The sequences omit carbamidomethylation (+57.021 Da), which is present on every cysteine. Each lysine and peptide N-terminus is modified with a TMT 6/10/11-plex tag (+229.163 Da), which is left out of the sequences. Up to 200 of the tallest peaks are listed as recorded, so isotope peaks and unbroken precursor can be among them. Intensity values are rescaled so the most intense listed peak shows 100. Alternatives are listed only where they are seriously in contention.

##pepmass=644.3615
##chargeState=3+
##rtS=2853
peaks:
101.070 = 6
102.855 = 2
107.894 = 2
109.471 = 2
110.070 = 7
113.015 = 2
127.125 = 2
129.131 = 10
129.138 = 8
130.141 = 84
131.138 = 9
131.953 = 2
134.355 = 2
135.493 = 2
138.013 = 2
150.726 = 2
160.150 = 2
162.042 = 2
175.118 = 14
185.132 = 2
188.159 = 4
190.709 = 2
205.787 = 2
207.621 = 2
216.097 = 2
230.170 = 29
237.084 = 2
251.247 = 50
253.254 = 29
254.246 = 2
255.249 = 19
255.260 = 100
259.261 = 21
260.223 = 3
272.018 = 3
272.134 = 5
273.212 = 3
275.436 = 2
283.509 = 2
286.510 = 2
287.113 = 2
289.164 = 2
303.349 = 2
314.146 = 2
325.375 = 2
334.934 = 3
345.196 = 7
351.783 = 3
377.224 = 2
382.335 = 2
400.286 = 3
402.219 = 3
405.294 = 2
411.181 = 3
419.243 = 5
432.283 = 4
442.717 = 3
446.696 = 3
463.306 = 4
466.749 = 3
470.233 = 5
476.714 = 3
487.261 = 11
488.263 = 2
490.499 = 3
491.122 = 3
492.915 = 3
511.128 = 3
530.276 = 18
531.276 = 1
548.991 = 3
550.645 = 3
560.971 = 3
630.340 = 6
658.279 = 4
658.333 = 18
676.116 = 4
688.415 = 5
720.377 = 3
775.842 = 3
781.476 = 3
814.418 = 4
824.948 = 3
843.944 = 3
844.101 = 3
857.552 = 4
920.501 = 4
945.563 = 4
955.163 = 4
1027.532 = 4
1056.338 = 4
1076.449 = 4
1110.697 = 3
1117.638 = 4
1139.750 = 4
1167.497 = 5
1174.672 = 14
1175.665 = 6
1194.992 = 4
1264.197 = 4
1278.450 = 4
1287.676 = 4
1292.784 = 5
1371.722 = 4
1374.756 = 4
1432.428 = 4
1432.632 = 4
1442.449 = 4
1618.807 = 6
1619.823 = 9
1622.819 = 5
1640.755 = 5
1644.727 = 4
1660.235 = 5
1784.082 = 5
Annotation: 175.118 y1; 289.164 y2; 487.261 y4; 945.563 y6; 1117.638 y8; 1174.672 y9; 345.196 b1; 402.219 b2; 530.276 b3; 658.333 b4; 814.418 b6; 272.134 y2-NH3; 470.233 y4-NH3; 630.340 a4; 101.070 imm(Q); 230.170 tag ion; 127.125 tag reporter; 129.131 tag reporter; 129.138 tag reporter; 130.141 tag reporter; 131.138 tag reporter; 488.263 y4 M+1; 531.276 b3 M+1
Top candidate: DGQQVGATTKPTNR
Confidence in the match: 0.99
Runners-up: none
Calculated mass: 1930.0638 Da | Matched intensity: 34% | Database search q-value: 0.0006 | Protein match: Microtubule-associated protein RP/EB family member 1 (MGAL_10B003077, A0A8B6D1I6) | Stretches of unproven order: A7-T8, T9-K10, P11-T12

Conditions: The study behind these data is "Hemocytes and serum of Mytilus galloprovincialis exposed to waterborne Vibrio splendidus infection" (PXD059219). Sample source (organism): Mytilus galloprovincialis. Sample details: run type: fraction series; material: hemocytes; tmt mix: 5 control and 5 Vibrio splendidus infected pools; fraction: high pH fraction 5. Enzyme: trypsin. The instrument in this experiment was LTQ Orbitrap Elite.